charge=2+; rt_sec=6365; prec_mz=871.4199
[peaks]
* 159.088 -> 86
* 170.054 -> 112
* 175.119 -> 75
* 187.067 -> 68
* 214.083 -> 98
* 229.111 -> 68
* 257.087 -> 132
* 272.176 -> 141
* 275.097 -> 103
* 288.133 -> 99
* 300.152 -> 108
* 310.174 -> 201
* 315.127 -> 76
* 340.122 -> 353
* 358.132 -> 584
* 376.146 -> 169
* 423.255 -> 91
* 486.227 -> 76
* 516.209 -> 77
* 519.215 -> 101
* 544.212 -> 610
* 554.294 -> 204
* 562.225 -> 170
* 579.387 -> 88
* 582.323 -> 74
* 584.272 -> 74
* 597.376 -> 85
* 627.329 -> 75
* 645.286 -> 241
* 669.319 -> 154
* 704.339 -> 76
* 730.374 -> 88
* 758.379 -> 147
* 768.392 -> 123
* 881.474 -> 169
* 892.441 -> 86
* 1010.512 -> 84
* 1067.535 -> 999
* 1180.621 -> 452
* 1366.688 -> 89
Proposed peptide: (carb)-SGSTWIGEIVDMIYK, 0.90
Precursor mass error: -8.0 ppm; Taxon: Rattus norvegicus; Residues the ladder does not order: S1-S3, Y14-K15
Interpreted peaks: 310.174 [y2], 423.255 [y3], 554.294 [y4], 669.319 [y5], 768.392 [y6], 881.474 [y7], 1010.512 [y8], 1067.535 [y9], 1180.621 [y10], 1366.688 [y11], 275.097 [b3], 376.146 [b4], 562.225 [b5], 170.054 [b2-H2O], 257.087 [b3-H2O], 358.132 [b4-H2O], 544.212 [b5-H2O], 288.133 [int. TW], 300.152 [int. IGE], 159.088 [immonium W]

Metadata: The sample derives from Rattus norvegicus. Recorded for this sample: strain: Sprague-Dawley; material: liver tissue. Protein cleavage by trypsin. Recorded on impact II.